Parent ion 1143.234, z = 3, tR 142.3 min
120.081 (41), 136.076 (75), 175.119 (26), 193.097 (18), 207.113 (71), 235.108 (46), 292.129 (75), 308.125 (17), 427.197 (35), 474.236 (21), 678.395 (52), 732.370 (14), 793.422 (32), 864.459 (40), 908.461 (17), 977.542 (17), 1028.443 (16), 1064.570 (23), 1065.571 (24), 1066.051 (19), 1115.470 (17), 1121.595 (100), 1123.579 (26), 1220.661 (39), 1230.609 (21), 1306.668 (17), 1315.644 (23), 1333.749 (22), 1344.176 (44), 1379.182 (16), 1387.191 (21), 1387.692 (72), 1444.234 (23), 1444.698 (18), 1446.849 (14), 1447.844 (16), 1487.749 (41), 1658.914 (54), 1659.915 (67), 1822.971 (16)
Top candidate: SFGYSLSGGLDVDGNHYPDLLVGSLADTAALFR
Probability: 90%
Modifications: none
Chemical formula: C154H231N39O50
Calculated mass: 3426.6732 Da
Share of listed intensity explained: 63%
Bond coverage: 13 of 32
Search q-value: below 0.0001
Organism: Mus musculus
Annotated peaks: {"imm. F": 120.08, "imm. Y": 136.08, "y1": 175.12, "a2": 207.11, "b2": 235.11, "b3": 292.13, "int. GYS": 308.13, "y6": 678.40, "y7": 793.42, "y8": 864.46, "y9": 977.54, "y10": 1064.57, "y10+i": 1065.57, "y11": 1121.60, "y12": 1220.66, "y13": 1333.75, "y27²⁺": 1387.19, "y16": 1658.91, "y16+i": 1659.92}

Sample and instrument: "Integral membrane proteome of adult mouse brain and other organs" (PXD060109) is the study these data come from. This one is from Mus musculus. Protease for the digest: trypsin.